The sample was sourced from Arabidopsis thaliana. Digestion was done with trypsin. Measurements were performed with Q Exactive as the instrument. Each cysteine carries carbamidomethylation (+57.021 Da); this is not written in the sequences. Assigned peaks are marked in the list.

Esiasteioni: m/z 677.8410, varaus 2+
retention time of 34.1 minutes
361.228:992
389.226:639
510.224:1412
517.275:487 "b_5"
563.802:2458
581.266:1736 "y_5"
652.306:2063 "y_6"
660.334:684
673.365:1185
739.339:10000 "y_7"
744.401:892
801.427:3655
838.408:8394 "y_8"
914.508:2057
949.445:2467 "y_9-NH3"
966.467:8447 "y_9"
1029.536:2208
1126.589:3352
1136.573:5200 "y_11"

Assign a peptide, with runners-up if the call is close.
AFGLQVSAAGYDR
Confidence: 99%
Apparently also in the isolation window: AGVPDLGAAQDLAR, 2+, precursor 677.36. Ions: 673.365 y_6 | 744.401 y_7 | 801.427 y_8 | 914.508 y_9 | 1029.536 y_10 | 1126.589 y_11